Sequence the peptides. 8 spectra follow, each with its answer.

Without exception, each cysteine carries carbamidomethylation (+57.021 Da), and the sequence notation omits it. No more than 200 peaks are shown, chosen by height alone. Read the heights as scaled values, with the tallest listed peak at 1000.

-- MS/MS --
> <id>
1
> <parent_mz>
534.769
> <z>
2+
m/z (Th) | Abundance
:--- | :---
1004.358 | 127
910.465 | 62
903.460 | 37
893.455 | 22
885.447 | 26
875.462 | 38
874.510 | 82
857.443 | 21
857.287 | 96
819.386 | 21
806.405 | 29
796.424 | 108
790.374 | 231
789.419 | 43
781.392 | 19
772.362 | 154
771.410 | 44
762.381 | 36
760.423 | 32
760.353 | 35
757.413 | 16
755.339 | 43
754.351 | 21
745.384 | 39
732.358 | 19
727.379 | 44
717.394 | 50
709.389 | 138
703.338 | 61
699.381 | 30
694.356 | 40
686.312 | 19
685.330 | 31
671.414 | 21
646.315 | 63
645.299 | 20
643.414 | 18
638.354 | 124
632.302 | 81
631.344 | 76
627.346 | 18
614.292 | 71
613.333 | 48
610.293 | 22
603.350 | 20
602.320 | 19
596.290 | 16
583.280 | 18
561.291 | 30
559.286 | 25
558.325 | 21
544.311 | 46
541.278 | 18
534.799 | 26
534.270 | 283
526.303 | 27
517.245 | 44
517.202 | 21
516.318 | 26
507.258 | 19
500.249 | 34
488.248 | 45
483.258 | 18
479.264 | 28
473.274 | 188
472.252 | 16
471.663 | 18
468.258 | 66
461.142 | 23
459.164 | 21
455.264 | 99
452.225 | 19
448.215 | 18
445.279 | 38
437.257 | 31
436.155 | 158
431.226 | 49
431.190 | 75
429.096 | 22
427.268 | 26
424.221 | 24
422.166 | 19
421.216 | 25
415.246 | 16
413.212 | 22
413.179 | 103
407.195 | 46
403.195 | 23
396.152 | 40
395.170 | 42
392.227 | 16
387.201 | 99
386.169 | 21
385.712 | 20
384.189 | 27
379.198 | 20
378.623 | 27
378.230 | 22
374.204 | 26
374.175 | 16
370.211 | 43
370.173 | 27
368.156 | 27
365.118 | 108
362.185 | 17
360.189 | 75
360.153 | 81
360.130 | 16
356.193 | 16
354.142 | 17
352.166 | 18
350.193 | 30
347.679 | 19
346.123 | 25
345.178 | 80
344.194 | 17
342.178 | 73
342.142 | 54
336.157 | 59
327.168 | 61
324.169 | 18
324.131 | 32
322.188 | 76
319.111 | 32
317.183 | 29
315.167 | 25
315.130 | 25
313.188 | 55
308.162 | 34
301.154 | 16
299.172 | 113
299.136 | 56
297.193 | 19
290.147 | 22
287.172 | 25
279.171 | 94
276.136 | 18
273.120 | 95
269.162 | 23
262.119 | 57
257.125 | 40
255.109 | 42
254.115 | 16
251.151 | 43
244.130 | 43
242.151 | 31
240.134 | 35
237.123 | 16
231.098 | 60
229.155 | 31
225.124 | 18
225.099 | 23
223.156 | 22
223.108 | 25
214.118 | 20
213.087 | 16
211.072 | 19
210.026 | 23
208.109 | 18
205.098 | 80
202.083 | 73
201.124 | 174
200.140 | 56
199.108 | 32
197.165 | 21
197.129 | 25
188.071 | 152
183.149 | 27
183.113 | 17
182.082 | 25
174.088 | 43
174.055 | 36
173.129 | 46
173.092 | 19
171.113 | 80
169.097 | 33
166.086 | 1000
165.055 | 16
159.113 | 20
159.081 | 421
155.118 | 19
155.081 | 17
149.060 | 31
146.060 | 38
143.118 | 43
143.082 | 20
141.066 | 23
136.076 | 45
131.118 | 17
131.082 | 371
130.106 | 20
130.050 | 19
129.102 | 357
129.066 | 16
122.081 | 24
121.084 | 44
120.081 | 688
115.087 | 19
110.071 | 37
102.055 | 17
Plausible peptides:
1) SANSAKSGSIF 99%
Neutral mass: 1067.523 Da
Explained peaks:
y1	166.086
immonium F	120.081
a2	131.082
b9	790.374
SI internal	201.124
b9-H2O	772.362
y7	709.389
y6	638.354
y8	796.424
b5-H2O	413.179
b3	273.120
y2	279.171
b4	360.153
SGSI internal	345.178
KSGS internal	360.189
b5	431.190
NS internal	202.083
b7	646.315
y9	910.465
b8	703.338
AK internal	200.140
b4-H2O	342.142
SI-CO internal	173.129
immonium F M+1	121.084
NS-CO internal	174.088
b3-H2O	255.109
a10	875.462
b10	903.460
a9	762.381
b8-H2O	685.330
b10-H2O	885.447
SAKS internal	374.204
b6	559.286
SAK internal	287.172
b2-H2O	141.066
SAK-H2O internal	269.162
a5	403.195
b8-NH3	686.312
b6-H2O	541.278
AKSG internal	344.194
SI-H2O internal	183.113

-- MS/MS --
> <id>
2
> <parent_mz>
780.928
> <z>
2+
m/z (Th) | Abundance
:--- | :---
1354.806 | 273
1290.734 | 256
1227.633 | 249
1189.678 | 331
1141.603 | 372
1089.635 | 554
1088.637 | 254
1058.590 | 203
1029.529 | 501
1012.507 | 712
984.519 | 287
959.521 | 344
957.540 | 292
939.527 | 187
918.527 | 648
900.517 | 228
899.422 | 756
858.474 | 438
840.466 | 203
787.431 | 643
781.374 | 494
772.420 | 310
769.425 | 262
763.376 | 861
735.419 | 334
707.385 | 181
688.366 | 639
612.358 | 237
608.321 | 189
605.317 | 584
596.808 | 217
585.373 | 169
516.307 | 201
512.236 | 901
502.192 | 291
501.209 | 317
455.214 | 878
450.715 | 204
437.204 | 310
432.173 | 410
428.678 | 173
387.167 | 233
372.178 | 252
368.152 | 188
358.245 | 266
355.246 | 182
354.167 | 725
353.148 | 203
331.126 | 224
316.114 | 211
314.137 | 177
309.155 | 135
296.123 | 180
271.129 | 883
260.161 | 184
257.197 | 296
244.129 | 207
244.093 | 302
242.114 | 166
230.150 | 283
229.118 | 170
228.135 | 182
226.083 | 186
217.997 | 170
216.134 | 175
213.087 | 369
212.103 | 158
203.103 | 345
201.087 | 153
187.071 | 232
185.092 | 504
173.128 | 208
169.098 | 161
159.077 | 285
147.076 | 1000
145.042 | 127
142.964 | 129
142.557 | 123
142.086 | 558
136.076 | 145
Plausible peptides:
1) [+42.0106]-VETTGISDQTKKVL 90%
Neutral mass: 1559.841 Da
Explained peaks:
b5-H2O	512.236
b2	271.129
b4-H2O	455.214
b3-H2O	354.167
y8	918.527
b1	142.086
SDQT internal	432.173
y11	1189.678
prec-NH3^2	772.420
TKK internal	358.245
y12	1290.734
y10	1088.637
b3	372.178
y8-H2O	900.517
SDQ internal	331.126
y9^2	516.307

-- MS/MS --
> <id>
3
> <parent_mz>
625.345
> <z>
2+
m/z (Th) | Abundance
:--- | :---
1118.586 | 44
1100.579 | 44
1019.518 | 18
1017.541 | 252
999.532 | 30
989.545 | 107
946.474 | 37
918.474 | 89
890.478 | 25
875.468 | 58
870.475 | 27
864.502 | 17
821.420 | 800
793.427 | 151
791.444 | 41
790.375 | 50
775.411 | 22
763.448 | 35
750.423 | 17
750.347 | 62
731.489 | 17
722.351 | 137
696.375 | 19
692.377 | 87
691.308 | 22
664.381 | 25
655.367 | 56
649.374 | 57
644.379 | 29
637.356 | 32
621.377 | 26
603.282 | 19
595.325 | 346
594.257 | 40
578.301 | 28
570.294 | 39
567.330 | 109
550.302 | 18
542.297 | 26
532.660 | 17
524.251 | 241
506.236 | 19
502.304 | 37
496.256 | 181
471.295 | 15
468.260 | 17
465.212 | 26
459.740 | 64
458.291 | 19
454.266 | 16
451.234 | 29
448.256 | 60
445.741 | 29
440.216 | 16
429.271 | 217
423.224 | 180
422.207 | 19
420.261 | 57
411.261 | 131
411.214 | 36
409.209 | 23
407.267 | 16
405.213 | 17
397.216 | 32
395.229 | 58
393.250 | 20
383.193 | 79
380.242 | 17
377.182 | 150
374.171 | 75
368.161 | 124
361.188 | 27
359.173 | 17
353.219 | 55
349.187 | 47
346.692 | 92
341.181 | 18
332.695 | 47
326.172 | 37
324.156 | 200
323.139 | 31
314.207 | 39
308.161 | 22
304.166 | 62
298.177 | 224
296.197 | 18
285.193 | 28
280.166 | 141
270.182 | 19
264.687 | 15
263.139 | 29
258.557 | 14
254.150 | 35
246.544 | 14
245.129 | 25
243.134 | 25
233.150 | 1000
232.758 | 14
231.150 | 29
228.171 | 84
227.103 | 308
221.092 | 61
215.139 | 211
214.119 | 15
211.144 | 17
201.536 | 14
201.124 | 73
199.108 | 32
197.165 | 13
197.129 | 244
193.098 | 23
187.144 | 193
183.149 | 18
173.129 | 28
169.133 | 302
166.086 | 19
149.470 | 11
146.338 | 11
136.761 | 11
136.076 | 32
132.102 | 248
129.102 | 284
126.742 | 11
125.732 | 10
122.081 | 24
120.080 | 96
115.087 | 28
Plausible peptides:
1) VKGYFPEPVTL 99%
Neutral mass: 1248.675 Da
Explained peaks:
y2	233.150
b7	821.420
b5	595.325
PE internal	227.103
PV-CO internal	169.133
b9	1017.541
y1	132.102
PV internal	197.129
PVT internal	298.177
y4	429.271
y2-H2O	215.139
PEP internal	324.156
KGYF internal	496.256
PEPV internal	423.224
a7	793.427
PVT-H2O internal	280.166
y4-H2O	411.261
GYF internal	368.161
a5	567.330
a9	989.545
immonium F	120.080
b6^2	346.692
b8	918.474
b6	692.377
b2	228.171
FPE internal	374.171
VT internal	201.124
b8^2	459.740
GY internal	221.092
b4	448.256
a4	420.261
y6	655.367
KGY internal	349.187
b10	1118.586
b10-H2O	1100.579
y3-H2O	314.207
EPV internal	326.172
b7^2	411.214
y6-H2O	637.356
PE-CO internal	199.108
immonium Y	136.076
b9-H2O	999.532
b3	285.193
b5-NH3	578.301
VT-CO internal	173.129
GYFP internal	465.212
a8	890.478
a6	664.381
FP internal	245.129
GY-CO internal	193.098
EPV-H2O internal	308.161
b2-NH3	211.144

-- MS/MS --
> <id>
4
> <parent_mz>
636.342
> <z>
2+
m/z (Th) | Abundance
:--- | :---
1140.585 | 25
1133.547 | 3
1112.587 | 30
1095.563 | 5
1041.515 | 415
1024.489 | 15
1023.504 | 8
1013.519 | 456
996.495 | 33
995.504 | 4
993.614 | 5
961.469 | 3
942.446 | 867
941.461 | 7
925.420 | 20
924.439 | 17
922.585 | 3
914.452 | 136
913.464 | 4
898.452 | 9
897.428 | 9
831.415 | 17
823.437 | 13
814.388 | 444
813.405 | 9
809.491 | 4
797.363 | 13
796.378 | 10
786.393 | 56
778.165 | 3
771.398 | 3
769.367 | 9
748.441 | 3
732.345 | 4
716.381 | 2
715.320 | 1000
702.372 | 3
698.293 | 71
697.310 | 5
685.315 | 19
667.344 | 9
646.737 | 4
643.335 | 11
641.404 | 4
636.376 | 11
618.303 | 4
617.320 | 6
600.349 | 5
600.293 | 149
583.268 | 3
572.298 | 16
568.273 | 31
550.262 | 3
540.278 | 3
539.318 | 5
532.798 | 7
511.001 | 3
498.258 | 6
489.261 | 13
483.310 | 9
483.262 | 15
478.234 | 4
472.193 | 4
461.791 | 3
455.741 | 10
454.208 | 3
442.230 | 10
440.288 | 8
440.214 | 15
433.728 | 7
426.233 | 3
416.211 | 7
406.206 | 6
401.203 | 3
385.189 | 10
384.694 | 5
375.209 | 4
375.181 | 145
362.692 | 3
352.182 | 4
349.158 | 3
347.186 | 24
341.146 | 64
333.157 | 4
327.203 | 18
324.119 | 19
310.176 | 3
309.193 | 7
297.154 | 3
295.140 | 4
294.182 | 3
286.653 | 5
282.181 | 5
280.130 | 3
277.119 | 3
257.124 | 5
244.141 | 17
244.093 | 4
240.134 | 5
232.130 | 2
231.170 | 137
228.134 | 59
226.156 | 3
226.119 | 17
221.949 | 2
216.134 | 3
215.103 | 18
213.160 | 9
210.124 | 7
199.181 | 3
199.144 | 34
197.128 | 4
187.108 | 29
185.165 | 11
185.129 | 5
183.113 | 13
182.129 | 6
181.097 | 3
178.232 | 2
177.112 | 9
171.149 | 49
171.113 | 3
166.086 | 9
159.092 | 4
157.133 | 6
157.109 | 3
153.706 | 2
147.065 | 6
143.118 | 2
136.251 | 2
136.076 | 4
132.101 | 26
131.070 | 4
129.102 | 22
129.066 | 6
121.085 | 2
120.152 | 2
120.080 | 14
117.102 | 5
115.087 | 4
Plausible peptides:
1) RSMPQDVQVVL 99%
Neutral mass: 1270.669 Da
Explained peaks:
b6	715.320
b8	942.446
a9	1013.519
b7	814.388
b9	1041.515
b5	600.293
b3	375.181
y2	231.170
a8	914.452
b6-NH3	698.293
PQD internal	341.146
VQ internal	228.134
a7	786.393
VV-CO internal	171.149
VV internal	199.144
PQDVQ internal	568.273
a10	1112.587
DV-CO internal	187.108
y1	132.101
b10	1140.585
a3	347.186
b8-NH3	925.420
DV internal	215.103
VQV internal	327.203
b2	244.141
PQ internal	226.119
b8-H2O	924.439
a5	572.298
PQDV internal	440.214
b9-NH3	1024.489
b7-NH3	797.363
DVQV internal	442.230
b7-H2O	796.378
y2-H2O	213.160
PQDVQV internal	667.344
y4-H2O	440.288
b9-H2O	1023.504
b6-H2O	697.310
QD internal	244.093
b5-NH3	583.268
b6-H2O^2	349.158

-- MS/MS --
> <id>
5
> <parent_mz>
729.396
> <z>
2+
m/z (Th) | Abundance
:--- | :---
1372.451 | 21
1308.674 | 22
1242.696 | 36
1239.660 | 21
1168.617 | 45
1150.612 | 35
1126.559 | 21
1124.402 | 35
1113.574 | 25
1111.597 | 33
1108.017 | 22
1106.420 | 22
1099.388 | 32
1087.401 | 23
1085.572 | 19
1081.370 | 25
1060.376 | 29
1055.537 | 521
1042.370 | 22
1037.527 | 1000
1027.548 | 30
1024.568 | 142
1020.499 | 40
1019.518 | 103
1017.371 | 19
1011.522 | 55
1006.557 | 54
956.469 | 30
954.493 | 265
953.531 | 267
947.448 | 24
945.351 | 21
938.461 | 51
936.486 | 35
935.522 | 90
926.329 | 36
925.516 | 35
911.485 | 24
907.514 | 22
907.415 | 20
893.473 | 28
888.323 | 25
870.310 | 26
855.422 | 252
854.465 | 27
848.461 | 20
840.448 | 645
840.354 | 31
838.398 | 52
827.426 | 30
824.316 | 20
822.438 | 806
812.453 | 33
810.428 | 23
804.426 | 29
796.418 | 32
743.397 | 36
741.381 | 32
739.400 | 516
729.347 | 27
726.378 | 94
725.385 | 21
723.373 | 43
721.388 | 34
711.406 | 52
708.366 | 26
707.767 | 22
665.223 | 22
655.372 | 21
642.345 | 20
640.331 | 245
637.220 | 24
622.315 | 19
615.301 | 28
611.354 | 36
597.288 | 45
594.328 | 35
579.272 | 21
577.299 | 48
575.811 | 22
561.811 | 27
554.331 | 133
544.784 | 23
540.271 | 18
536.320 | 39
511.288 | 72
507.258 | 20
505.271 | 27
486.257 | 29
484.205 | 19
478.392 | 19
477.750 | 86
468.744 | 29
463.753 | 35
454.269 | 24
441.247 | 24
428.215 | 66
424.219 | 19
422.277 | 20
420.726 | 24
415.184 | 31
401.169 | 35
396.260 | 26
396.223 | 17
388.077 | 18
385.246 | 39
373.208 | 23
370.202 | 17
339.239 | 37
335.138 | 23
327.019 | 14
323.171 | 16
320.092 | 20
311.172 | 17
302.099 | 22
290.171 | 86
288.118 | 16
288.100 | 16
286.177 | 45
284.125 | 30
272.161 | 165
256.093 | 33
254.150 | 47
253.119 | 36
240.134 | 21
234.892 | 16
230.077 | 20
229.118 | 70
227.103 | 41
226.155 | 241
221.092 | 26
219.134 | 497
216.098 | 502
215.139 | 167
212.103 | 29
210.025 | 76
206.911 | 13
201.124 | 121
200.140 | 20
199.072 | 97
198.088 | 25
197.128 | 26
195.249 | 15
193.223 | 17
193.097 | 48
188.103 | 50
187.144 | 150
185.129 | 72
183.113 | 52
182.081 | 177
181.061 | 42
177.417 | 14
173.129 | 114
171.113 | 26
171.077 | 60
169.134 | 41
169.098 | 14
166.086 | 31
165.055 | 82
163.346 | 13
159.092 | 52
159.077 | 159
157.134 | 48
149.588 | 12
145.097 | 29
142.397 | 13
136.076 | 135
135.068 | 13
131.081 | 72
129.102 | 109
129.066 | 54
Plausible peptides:
1) TNPKLGDEVTIASL 99%
Neutral mass: 1456.777 Da
Explained peaks:
b10-H2O	1037.527
b10	1055.537
b2	216.098
y2	219.134
b9	954.493
b8	855.422
PKLGDE internal	640.331
y3-H2O	272.161
b5	554.331
y2-H2O	201.124
b2-NH3	199.072
b7	726.378
y3	290.171
b9^2	477.750
PKLGD internal	511.288
b8^2	428.215
b8-NH3	838.398
a2	188.103
TIA internal	286.177
b11	1168.617
b5-H2O	536.320
y4-H2O	385.246
PKL internal	339.239
y12	1242.696
b6	611.354
b11-H2O	1150.612
b6-NH3	594.328
b9-H2O	936.486
GDEV internal	401.169
LGDE internal	415.184
a10	1027.548
a8	827.426
b9-H2O^2	468.744
PKLG internal	396.260
b7-H2O	708.366
b2-H2O	198.088
b4	441.247
TIAS internal	373.208
GDE internal	302.099
b13-H2O	1308.674
b11-H2O^2	575.811
b12	1239.660
b4-NH3	424.219

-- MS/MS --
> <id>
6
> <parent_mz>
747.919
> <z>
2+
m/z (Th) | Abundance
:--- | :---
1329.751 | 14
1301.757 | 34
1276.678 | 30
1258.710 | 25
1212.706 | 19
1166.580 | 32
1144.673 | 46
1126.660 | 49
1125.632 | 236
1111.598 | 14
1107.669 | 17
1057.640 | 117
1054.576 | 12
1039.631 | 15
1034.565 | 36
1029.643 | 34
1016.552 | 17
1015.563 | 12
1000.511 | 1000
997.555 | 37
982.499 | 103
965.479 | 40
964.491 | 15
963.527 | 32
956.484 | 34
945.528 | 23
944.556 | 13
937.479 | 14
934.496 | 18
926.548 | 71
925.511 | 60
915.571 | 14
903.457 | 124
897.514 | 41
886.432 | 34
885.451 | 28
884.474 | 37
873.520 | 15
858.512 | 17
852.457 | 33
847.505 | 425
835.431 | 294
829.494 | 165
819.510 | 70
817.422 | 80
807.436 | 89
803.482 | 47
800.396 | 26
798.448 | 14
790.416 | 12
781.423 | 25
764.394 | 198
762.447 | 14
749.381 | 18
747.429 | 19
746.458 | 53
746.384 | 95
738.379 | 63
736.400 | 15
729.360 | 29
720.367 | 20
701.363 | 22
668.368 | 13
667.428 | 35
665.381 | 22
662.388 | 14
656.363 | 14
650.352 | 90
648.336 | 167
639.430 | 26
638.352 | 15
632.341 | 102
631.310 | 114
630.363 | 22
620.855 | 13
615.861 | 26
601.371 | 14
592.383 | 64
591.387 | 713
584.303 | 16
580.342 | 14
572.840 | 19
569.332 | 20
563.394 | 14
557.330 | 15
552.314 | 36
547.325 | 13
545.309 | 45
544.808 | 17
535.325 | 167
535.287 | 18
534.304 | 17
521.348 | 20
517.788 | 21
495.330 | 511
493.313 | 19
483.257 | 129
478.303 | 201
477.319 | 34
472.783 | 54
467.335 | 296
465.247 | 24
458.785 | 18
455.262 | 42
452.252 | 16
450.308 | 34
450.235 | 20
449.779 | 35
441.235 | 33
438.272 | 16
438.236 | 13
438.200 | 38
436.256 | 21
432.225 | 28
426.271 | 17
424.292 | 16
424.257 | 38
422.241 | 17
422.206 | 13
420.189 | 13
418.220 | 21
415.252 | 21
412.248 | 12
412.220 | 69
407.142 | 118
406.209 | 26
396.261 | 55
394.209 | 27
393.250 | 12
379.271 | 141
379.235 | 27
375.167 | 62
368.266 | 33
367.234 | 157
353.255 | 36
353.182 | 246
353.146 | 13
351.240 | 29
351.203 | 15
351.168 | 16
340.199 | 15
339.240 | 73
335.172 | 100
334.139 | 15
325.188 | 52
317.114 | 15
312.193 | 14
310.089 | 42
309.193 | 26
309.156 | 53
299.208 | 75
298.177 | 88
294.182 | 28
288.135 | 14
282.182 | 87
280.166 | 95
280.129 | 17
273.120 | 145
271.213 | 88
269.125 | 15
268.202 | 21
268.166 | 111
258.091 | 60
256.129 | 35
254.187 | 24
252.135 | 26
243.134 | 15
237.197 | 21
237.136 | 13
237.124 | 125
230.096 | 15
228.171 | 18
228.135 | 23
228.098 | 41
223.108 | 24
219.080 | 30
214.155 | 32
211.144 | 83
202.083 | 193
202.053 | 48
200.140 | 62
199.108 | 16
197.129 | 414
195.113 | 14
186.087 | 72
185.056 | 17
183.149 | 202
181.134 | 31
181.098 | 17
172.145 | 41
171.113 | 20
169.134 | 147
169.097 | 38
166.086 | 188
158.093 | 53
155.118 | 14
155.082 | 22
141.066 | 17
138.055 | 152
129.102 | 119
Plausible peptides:
1) KAPVVPPGTPISNAF 99%
Neutral mass: 1493.823 Da
Explained peaks:
y10	1000.511
b5	495.330
b9	847.505
a5	467.335
PPGT internal	353.182
b5-NH3	478.303
y1	166.086
y6	648.336
b9-H2O	829.494
APVV internal	367.234
SNA internal	273.120
PISNA internal	483.257
y2	237.124
y9	903.457
b11	1057.640
y6-NH3	631.310
APV internal	268.166
y10-H2O	982.499
b3-NH3	280.166
PIS internal	298.177
b10-H2O	926.548
a9	819.510
PISN internal	412.220
b2	200.140
b4	396.261
b10^2	472.783
b12-H2O	1126.660
b12	1144.673
a2	172.145
b9^2	424.257
y4	438.200
PGT internal	256.129
b5-H2O	477.319
a11	1029.643
y9-NH3	886.432
a14	1301.757
a4	368.266
y9-H2O	885.451
VPP internal	294.182
b4-NH3	379.235
PPG internal	252.135
b13	1258.710
b14^2	665.381
b9-H2O^2	415.252
PPGTP internal	450.235
b12^2	572.840
y3	351.168
b11-H2O	1039.631
y3-NH3	334.139
VPPG internal	351.203
TPI internal	312.193
b14	1329.751
b13-H2O^2	620.855
y4-H2O	420.189
b10	944.556
PVVPPG internal	547.325
PVVP internal	393.250

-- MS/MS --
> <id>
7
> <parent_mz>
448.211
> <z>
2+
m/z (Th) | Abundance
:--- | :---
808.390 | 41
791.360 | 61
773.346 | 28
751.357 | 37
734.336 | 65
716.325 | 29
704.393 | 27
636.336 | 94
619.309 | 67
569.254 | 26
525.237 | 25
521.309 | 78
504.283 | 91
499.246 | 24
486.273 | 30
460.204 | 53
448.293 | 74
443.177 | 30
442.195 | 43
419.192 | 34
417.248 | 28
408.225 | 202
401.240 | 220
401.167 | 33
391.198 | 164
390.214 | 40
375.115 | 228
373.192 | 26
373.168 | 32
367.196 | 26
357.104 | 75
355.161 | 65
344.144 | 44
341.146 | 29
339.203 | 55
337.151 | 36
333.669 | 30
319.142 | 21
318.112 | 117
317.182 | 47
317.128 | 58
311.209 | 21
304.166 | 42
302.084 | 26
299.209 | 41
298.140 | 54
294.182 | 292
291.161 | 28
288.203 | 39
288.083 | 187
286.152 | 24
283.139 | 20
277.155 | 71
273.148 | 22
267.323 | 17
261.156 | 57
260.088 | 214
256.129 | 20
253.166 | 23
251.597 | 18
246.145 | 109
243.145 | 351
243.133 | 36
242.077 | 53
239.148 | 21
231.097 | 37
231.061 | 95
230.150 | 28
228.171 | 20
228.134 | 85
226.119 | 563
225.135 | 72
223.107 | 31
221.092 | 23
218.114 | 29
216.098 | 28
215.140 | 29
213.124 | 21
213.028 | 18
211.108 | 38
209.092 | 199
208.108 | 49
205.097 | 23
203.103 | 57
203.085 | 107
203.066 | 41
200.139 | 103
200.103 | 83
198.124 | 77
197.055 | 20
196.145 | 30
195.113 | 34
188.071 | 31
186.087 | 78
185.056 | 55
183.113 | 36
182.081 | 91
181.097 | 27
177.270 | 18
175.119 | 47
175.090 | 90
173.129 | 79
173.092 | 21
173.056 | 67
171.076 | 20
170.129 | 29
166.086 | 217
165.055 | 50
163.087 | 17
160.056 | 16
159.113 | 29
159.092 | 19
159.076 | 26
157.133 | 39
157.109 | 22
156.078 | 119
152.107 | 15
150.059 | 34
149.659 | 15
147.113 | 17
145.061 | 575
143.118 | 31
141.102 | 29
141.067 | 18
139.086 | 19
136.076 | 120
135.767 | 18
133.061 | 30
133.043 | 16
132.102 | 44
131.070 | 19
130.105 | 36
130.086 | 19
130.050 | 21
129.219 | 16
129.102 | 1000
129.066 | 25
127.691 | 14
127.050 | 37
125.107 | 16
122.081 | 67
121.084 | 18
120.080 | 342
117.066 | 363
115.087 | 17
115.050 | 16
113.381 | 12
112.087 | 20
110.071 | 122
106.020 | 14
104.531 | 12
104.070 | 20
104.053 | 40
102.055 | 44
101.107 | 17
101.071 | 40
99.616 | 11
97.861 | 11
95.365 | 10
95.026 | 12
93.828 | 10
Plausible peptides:
1) SGDDINKF 99%
Neutral mass: 894.407 Da
Explained peaks:
b2	145.061
a2	117.066
immonium F	120.080
y2	294.182
b4	375.115
y1	166.086
b3	260.088
y3	408.225
GDD internal	288.083
y3-NH3	391.198
y5	636.336
y4-NH3	504.283
y4	521.309
b4-H2O	357.104
y2-NH3	277.155
y5-NH3	619.309
y6-NH3	734.336
y7-NH3	791.360
y4^2	261.156
b3-H2O	242.077
DDI internal	344.144
y7	808.390
y3-H2O	390.214
b2-H2O	127.050
y6	751.357
GDDI internal	401.167
immonium F M+1	121.084
immonium K	101.107

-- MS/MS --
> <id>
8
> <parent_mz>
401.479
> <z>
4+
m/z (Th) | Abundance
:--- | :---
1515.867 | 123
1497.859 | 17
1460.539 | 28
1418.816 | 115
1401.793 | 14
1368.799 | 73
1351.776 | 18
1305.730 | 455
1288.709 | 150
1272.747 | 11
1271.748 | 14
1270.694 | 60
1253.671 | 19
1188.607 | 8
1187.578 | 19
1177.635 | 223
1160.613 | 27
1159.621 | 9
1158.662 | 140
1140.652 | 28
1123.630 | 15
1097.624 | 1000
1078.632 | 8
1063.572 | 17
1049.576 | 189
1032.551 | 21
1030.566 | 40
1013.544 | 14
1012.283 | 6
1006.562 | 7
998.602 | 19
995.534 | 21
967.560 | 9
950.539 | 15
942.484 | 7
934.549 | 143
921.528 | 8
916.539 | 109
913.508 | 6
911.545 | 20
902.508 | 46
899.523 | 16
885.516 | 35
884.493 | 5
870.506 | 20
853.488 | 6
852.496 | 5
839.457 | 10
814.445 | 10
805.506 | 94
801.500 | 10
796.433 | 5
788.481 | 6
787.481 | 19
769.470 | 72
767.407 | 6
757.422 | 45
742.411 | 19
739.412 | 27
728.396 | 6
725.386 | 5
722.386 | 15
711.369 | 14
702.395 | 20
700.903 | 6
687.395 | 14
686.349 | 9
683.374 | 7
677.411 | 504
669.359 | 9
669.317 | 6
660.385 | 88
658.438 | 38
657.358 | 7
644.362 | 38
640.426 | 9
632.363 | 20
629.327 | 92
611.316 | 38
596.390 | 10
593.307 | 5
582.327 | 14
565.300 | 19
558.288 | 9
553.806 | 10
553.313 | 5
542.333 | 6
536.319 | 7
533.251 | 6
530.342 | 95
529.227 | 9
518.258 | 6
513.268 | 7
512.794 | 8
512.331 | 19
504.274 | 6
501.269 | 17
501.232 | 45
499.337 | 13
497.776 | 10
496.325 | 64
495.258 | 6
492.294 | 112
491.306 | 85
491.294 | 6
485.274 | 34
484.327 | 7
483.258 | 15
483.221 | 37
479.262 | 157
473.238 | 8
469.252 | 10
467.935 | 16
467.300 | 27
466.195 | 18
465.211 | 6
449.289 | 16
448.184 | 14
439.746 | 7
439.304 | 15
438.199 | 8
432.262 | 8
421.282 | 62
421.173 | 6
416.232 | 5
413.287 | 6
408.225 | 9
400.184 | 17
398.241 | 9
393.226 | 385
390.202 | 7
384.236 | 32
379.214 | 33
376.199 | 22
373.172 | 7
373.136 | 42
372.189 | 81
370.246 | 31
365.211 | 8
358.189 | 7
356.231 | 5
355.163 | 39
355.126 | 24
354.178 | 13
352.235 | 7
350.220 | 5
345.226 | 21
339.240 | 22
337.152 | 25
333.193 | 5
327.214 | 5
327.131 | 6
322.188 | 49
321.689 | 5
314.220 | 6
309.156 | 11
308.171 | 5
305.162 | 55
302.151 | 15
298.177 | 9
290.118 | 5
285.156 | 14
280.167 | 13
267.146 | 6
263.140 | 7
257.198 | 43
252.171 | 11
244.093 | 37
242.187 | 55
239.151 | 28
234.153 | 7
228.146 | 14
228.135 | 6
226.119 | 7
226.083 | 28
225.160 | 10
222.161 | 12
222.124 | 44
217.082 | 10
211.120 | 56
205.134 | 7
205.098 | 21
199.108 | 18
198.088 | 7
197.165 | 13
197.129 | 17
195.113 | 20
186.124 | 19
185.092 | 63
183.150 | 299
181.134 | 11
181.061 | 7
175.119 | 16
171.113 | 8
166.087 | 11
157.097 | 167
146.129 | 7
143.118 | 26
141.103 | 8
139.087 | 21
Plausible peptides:
1) SPIKQDEKKGVARF 99%
Neutral mass: 1601.887 Da
Explained peaks:
y6	677.411
y11	1305.730
y3	393.226
y10	1177.635
y9	1049.576
a2	157.097
y11-NH3	1288.709
y8	934.549
y13	1515.867
y12	1418.816
y4	492.294
y8-H2O	916.539
y7	805.506
y6-NH3	660.385
KQD internal	372.189
b2	185.092
y2-NH3	305.162
IK internal	242.187
y2	322.188
KQDE internal	501.232
KK internal	257.198
QDE internal	373.136
DEK-H2O internal	355.163
y11-H2O^2	644.362
QD internal	244.093
IKQD internal	485.274
GVAR internal	384.236
IKQ internal	370.246
y10-NH3	1160.613
PIKQ internal	467.300
VA-CO internal	143.118
QDE-H2O internal	355.126
y3-NH3	376.199
PIK internal	339.240
y9-NH3	1032.551
b12-H2O^2	632.363
KG internal	186.124
y13-H2O	1497.859
DEKK internal	501.269
PIKQDE internal	711.369
AR internal	228.146
PIKQD internal	582.327
y12-NH3	1401.793
b3-H2O	280.167
y1	166.087
y10-H2O	1159.621
b6	669.359
b3	298.177
VA internal	171.113
DEK internal	373.172
b5-H2O	536.319
KKG internal	314.220
GVA internal	228.135
KKGV internal	413.287
y12-H2O^2	700.903
KGVA internal	356.231
VAR internal	327.214

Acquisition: The sample under study is from Caenorhabditis elegans. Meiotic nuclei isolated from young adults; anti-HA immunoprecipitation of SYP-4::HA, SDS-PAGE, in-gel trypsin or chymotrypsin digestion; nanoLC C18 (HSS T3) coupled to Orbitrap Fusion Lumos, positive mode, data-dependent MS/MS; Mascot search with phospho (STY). Peptides were produced with chymotrypsin as the protease.